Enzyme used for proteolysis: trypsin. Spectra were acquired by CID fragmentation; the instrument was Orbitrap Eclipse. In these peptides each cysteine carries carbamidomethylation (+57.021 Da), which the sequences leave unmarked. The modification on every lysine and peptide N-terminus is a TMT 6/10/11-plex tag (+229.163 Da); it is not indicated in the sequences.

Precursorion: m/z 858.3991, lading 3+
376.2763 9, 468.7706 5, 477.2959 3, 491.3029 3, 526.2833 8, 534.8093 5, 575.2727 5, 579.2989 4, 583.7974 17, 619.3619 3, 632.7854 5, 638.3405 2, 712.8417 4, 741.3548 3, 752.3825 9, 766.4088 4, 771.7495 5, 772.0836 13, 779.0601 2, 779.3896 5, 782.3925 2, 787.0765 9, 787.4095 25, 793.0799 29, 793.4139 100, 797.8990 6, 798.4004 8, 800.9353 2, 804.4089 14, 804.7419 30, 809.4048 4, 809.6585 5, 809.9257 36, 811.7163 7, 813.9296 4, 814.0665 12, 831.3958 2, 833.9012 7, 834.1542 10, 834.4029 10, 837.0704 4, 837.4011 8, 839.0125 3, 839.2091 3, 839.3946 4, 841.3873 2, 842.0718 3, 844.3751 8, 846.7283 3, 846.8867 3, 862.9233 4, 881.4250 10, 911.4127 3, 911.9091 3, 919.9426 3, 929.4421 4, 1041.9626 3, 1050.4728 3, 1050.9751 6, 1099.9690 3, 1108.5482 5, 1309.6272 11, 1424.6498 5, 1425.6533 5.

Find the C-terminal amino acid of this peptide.
Lysine (K)

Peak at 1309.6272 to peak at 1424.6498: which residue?
The residue mass of aspartate (D) is 115.0269, which matches the gap of 115.0226.

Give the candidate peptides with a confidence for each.
S(ph)KS(ph)LDDSNGGIENM(ox)DK (near certain, 99%)

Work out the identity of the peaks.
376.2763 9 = y1, 468.7706 5 = b4-98(2+), 477.2959 3 = ?, 491.3029 3 = y2, 526.2833 8 = b5-98(2+), 534.8093 5 = ?, 575.2727 5 = b5(2+), 579.2989 4 = ?, 583.7974 17 = b6-98(2+), 619.3619 3 = ?, 632.7854 5 = b6(2+), 638.3405 2 = y3, 712.8417 4 = ?, 741.3548 3 = b10-98(2+), 752.3825 9 = y4, 766.4088 4 = ?, 771.7495 5 = ?, 772.0836 13 = ?, 779.0601 2 = ?, 779.3896 5 = ?, 782.3925 2 = ?, 787.0765 9 = ?, 787.4095 25 = ?, 793.0799 29 = ?, 793.4139 100 = ?, 797.8990 6 = b11-98(2+), 798.4004 8 = b11-98(2+) iso1, 800.9353 2 = ?, 804.4089 14 = ?, 804.7419 30 = ?, 809.4048 4 = ?, 809.6585 5 = ?, 809.9257 36 = ?, 811.7163 7 = ?, 813.9296 4 = ?, 814.0665 12 = ?, 831.3958 2 = ?, 833.9012 7 = ?, 834.1542 10 = ?, 834.4029 10 = ?, 837.0704 4 = precursor-64(3+), 837.4011 8 = precursor-64(3+) iso1, 839.0125 3 = ?, 839.2091 3 = ?, 839.3946 4 = ?, 841.3873 2 = ?, 842.0718 3 = ?, 844.3751 8 = ?, 846.7283 3 = ?, 846.8867 3 = b11(2+), 862.9233 4 = ?, 881.4250 10 = y5, 911.4127 3 = b12(2+), 911.9091 3 = b12(2+) iso1, 919.9426 3 = ?, 929.4421 4 = ?, 1041.9626 3 = ?, 1050.4728 3 = b15-98(2+), 1050.9751 6 = b15-98(2+) iso1, 1099.9690 3 = ?, 1108.5482 5 = y8, 1309.6272 11 = y10, 1424.6498 5 = y11, 1425.6533 5 = y11 iso1.

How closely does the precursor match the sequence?
theoretical_mz=858.3985; error=+0.7 ppm.

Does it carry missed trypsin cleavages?
1; cleavage was missed after K2.

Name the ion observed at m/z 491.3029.
It is y2 at m/z 491.3029: the last 2 residues (DK), charge 1+.